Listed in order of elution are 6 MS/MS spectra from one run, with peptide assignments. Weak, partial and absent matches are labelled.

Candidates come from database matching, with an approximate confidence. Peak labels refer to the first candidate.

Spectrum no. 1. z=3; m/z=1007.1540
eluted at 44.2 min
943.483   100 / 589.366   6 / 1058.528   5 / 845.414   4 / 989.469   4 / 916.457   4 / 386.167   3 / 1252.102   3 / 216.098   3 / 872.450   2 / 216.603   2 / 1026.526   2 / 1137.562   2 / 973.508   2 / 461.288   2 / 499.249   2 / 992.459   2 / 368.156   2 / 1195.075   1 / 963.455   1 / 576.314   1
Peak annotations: y3 +WKK at 461.288 | y4 +D at 576.314 | y7 +PGD at 845.414 | y8 +K at 973.508 | y19^2 at 1058.528 | y21^2 +GT at 1137.562 | y22^2 +N(+0.98) at 1195.075 | y23^2 +N at 1252.102 | b2 +NT at 216.098 | y19-CH4SO^2 at 1026.526 | b4-H2O at 386.167 | b5-H2O at 499.249
Best match: NTSTINN(+0.98)GTPQQAQSM(+15.99)AATIKPGDDWKK (prob. 80%); else NTSTINN(+0.98)GTP(+15.99)QQAQSMAATIKPGDDWKK (prob. 5%)
Source protein: Probable ATP-dependent RNA helicase DDX6 (Ddx6, P54823); Position in protein: 47-74

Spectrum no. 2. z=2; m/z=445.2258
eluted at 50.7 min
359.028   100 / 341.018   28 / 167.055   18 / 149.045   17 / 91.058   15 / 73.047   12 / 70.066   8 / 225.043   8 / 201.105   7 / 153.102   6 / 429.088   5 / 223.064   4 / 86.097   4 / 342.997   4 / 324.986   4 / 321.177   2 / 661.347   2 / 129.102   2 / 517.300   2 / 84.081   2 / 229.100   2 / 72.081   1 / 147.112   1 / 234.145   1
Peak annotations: y1 +K at 147.112 | y2 +S at 234.145 | y3 +S at 321.177 | y5 +PV at 517.300 | y7 +GS at 661.347 | b2 +PM at 229.100 | y1-H2O at 129.102 | a2 at 201.105 | imm. P at 70.066 | imm. V at 72.081 | imm. K-NH3 at 84.081
Best match: PMGSPVSSK (prob. 90%)
Source protein: Ataxin-2-like protein (Atxn2l, Q7TQH0); Position in protein: 594-602

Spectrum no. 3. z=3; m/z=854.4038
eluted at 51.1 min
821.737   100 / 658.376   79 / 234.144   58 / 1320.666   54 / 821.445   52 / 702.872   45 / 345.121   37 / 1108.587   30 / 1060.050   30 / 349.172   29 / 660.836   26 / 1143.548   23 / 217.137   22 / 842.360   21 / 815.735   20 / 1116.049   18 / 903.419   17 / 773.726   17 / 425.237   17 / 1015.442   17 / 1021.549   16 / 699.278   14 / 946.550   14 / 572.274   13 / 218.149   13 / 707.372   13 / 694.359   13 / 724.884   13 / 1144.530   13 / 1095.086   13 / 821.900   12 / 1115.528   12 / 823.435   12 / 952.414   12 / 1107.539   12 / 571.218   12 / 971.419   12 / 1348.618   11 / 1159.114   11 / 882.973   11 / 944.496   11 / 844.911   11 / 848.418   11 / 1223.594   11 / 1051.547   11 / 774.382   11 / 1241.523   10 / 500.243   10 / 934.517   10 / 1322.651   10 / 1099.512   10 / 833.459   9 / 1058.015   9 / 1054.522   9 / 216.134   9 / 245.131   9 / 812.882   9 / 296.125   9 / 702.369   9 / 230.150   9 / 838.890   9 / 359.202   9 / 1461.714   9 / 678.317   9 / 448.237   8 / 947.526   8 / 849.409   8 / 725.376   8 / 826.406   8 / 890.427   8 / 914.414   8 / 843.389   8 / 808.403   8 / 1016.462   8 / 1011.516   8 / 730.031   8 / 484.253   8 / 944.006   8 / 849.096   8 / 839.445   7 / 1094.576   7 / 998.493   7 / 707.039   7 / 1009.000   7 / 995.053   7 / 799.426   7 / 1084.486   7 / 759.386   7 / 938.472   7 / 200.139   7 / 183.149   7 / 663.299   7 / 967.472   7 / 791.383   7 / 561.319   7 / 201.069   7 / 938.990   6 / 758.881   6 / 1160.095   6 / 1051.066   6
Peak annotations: y2 +SK at 234.144 | y3 +D at 349.172 | y4 +V at 448.237 | y5 +L at 561.319 | y6 +P at 658.376 | y7 +Y at 821.445 | y8 +I at 934.517 | y9 +S at 1021.549 | y10 +S at 1108.587 | y11 +D at 1223.594 | y12 +P at 1320.666 | y12^2 at 660.836 | y13^2 +K at 724.884 | y15^2 +KT at 839.445 | y16^2 +S at 882.973 | y18^2 +EQ at 1011.516 | y19^2 +P at 1060.050 | y20^2 +S(+79.97) at 1143.548 | b11 at 1241.523 | b17^2 at 952.414 | y2-H2O at 216.134 | y17-NH3^2 at 938.472 | y19-NH3^2 at 1051.547 | y20-H3PO4^2 at 1094.576 | y21-H3PO4^2 at 1160.095 | b4-H3PO4 at 345.121 | b6-H3PO4 at 571.218 | b7-H3PO4 at 699.278 | b9-H3PO4 at 914.414 | b10-H3PO4 at 1015.442 | b11-H3PO4^2 at 572.274 | b13-H3PO4^2 at 678.317 | b16-H3PO4^2 at 821.900 | b17-H3PO4^2 at 903.419 | b20-H3PO4^2 at 1058.015 | b21-H3PO4^2 at 1115.528 | precursor-H3PO4^3 at 821.737 | internal KT at 230.150 | internal PLVD at 425.237 | internal PDSSIY at 663.299 | y20-H3PO4^2 iso1 at 1095.086
Best match: SGMS(+79.97)PEQSKTKPDSSIYPLVDSK (prob. 80%); else S(+79.97)GMSPEQSKTKPDSSIYPLVDSK (prob. 15%)
Source protein: Serine/arginine repetitive matrix protein 2 (Srrm2, Q8BTI8); Position in protein: 1094-1116

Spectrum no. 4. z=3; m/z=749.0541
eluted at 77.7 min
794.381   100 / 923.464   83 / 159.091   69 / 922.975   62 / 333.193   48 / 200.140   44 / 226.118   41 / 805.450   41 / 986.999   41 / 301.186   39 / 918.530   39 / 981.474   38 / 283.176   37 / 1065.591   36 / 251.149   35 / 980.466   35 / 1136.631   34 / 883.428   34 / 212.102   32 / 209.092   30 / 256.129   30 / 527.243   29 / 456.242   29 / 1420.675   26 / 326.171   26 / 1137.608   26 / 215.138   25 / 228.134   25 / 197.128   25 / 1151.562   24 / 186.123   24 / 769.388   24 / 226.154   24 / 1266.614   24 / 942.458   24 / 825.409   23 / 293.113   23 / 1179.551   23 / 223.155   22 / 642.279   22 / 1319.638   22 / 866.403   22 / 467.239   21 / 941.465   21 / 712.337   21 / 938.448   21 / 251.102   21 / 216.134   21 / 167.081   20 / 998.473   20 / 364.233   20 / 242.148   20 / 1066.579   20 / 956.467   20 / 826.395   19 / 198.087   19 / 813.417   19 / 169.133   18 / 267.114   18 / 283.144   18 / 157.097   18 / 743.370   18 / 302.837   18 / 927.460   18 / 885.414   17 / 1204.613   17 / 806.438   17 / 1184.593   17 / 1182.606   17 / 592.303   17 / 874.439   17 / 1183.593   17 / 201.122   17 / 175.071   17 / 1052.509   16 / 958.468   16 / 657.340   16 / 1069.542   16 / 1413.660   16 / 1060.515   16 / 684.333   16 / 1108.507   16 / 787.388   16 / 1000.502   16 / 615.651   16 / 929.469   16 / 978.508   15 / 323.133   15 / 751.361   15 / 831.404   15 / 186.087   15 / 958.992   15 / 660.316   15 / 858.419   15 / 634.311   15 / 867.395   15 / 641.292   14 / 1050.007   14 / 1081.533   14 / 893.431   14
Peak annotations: y7 at 805.450 | y8 +I at 918.530 | y9 +F at 1065.591 | y10 +A at 1136.631 | b3 +RFY at 467.239 | b6 +PTE at 794.381 | b7 +W at 980.466 | b8 +Q at 1108.507 | b9 +A at 1179.551 | a9 at 1151.562 | imm. W at 159.091 | b7 iso1 at 981.474
Best match: RFYPTEWQAFIDSLQSKK as its M+1 isotope (prob. 80%)

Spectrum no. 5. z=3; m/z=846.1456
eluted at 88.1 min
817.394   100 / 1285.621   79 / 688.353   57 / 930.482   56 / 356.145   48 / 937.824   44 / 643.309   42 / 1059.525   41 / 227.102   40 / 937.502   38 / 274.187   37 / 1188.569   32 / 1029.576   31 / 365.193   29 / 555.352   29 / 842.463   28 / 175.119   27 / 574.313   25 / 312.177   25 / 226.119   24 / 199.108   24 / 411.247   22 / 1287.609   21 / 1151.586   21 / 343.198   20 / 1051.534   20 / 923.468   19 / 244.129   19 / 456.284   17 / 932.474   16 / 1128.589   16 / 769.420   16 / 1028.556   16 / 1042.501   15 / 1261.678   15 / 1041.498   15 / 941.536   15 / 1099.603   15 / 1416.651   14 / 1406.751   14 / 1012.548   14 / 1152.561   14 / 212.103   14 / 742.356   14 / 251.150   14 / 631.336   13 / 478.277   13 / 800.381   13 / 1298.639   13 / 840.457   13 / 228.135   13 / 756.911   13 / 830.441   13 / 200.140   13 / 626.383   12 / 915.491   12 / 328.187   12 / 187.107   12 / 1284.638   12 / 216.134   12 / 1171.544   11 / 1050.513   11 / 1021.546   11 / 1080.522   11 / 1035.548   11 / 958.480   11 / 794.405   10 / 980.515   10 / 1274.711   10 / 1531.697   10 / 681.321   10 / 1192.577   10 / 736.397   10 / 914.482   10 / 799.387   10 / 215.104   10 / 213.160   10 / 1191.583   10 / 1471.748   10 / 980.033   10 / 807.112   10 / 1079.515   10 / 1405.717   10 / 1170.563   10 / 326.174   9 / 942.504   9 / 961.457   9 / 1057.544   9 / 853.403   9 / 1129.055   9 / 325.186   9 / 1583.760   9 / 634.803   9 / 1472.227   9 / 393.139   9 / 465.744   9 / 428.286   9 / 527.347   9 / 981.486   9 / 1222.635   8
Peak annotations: y1 +R at 175.119 | y2 +V at 274.187 | y5 +YED at 681.321 | y6 +L at 794.405 | y8 +KE at 1051.534 | y10 +PI at 1261.678 | y10^2 at 631.336 | y16^2 at 980.033 | y17^2 +V at 1029.576 | b2 +IN at 228.135 | b3 +H at 365.193 | b4 +I at 478.277 | y12-H2O^2 at 736.397 | a2 at 200.140
Best match: INHIVLKDLLDPIKELYEDVR as its M+1 isotope (prob. 99%)
Source protein: E3 ubiquitin-protein ligase MYCBP2 (Mycbp2, Q7TPH6); Position in protein: 4553-4573

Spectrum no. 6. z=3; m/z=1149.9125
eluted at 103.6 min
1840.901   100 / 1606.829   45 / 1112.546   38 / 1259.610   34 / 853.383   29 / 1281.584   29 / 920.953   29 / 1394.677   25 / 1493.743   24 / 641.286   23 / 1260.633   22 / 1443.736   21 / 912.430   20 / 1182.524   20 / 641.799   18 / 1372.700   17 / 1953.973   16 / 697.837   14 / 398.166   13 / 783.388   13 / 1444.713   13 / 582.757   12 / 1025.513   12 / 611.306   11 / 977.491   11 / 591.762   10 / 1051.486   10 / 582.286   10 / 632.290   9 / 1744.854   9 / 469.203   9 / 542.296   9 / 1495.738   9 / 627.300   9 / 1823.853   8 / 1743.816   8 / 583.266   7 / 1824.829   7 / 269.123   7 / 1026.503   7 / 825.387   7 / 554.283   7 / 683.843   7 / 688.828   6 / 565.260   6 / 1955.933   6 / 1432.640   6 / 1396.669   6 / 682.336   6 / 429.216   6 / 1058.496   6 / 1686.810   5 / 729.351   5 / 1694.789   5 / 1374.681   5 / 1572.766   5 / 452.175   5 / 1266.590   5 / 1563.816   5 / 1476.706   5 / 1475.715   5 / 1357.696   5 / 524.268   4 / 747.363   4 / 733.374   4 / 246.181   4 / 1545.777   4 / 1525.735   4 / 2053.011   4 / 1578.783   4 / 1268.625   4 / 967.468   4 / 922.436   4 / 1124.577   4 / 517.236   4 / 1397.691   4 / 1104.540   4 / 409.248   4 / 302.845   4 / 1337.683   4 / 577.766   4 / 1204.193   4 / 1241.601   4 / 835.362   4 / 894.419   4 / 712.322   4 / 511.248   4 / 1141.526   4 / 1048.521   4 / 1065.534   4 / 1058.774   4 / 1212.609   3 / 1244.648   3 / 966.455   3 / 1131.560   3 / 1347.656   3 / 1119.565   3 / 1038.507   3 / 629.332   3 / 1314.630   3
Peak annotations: y2 +VK at 246.181 | y3 +Y at 409.248 | y4 +D at 524.268 | y5 +S at 611.306 | y6 +A at 682.336 | y7 +T at 783.388 | y8 +E at 912.430 | y9 +L at 1025.513 | y10 +S at 1112.546 | y11 +F at 1259.610 | y12 +L at 1372.700 | y13 +A at 1443.736 | y14 +E at 1572.766 | y15 +N at 1686.810 | y16 +G at 1743.816 | y17 +P at 1840.901 | y17^2 at 920.953 | y18 +L at 1953.973 | y18^2 at 977.491 | b8 at 853.383 | b10 +PT at 1051.486 | b11 +M at 1182.524 | b11^2 at 591.762 | b12 +V at 1281.584 | b13 +L at 1394.677 | b13^2 at 697.837 | b14 +V at 1493.743 | b14^2 at 747.363 | b15 +L at 1606.829 | y8-H2O at 894.419 | y11-H2O at 1241.601 | y17-NH3 at 1823.853 | y21-NH3^2 at 1124.577 | y29-H2O^2 at 1525.735 | b8-H2O at 835.362 | b10-H2O^2 at 517.236 | b11-H2O^2 at 582.757 | b12-H2O^2 at 632.290 | b13-H2O^2 at 688.828 | b14-H2O at 1475.715 | b14-NH3 at 1476.706 | b26-NH3^2 at 1374.681 | a8 at 825.387 | internal PGN at 269.123 | internal PGNE at 398.166 | internal PTMV at 429.216 | internal PGNEA at 469.203 | internal PTMVL at 542.296 | internal PGNEAL at 582.286
Best match: KYSGSSGWPTMVLVLPGNEALFSLETASDYVK as its M+1 isotope (prob. 99%)
Source protein: E3 ubiquitin-protein ligase MYCBP2 (Mycbp2, Q7TPH6); Position in protein: 2095-2126

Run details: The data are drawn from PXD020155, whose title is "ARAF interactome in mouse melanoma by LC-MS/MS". Material from Mus musculus was analysed. The sample: strain: NRAS-mutated mouse melanoma cells; material: cultured melanoma cells; medium: HAM F-12 with 10% fetal bovine serum; extract: anti-ARAF immunoprecipitation, on-bead tryptic digest. Digest: trypsin. Instrument and fragmentation method: Q Exactive HF-X, HCD.